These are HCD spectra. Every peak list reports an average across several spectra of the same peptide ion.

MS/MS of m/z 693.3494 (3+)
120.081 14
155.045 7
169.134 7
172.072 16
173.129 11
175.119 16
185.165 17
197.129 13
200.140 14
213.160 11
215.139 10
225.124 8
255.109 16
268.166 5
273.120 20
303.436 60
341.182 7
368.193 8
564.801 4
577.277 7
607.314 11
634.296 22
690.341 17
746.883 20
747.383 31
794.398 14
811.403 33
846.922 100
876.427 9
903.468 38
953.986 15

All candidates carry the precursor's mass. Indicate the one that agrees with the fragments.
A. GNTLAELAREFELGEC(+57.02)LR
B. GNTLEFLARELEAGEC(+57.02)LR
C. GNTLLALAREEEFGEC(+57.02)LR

GNTLAELAREFELGEC(+57.02)LR (A). Per candidate, the matched b and y ions number 13 for A, 8 for B and 8 for C.

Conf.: very strong, 99%
Peak assignments:
* 120.08 = immonium F
* 155.05 = b2-NH3
* 172.07 = b2
* 175.12 = y1
* 197.13 = internal TL-H2O
* 215.14 = internal TL
* 255.11 = b3-H2O
* 273.12 = b3
* 368.19 = b4-H2O
* 577.28 = y4
* 634.30 = y5
* 690.34 = y11^2
* 746.88 = y12^2
* 747.38 = y6
* 811.40 = y13^2
* 846.92 = y14^2
* 876.43 = y7
* 903.47 = y15^2
* 953.99 = y16^2